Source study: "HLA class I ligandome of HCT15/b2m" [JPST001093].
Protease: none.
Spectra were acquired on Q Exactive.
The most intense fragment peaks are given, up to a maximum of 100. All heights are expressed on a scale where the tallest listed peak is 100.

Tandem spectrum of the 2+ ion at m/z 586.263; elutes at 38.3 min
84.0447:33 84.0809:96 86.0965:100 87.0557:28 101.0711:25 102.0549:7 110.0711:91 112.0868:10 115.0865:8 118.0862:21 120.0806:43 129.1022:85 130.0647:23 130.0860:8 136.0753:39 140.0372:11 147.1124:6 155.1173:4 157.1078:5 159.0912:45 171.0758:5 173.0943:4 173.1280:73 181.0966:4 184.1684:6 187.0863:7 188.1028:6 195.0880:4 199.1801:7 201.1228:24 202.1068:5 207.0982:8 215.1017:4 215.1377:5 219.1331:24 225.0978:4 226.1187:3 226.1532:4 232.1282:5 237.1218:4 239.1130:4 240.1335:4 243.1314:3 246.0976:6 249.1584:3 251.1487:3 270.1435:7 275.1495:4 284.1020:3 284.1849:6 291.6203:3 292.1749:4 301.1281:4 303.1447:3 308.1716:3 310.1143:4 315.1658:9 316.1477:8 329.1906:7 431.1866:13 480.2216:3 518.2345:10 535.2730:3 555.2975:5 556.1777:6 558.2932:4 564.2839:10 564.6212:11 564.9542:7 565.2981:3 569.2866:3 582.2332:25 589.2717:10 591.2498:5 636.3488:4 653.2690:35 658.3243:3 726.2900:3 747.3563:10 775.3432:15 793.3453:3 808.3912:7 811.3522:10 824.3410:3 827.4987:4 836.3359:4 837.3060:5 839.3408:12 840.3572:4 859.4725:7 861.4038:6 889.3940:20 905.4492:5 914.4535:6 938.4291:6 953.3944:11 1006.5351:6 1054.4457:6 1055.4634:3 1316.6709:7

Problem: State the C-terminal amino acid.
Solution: Valine, written V.

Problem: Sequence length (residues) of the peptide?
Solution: 9 amino acid residues.

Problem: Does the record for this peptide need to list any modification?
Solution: Yes, it has oxidation on M3.

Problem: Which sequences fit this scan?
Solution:
- RYM[Oxidation]DAWNTV | confident, 99%

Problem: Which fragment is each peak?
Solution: 87.0557: Imm-N | 112.0868: Imm-R-17 | 118.0862: y1 | 136.0753: Imm-Y | 159.0912: Imm-W | 201.1228: y2-18 | 219.1331: y2 | 291.6203: b4^2 | 292.1749: a2 | 303.1447: b2-17 | 315.1658: y3-18 | 316.1477: y3-17 | 518.2345: b4-64 | 582.2332: b4 | 589.2717: b5-64 | 653.2690: b5 | 811.3522: a6 | 839.3408: b6 | 889.3940: b7-64 | 953.3944: b7 | 1054.4457: b8

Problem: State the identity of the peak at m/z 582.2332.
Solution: m/z 582.2332 is due to b4, that is, the first 4 residues (RYMD), charge 1+.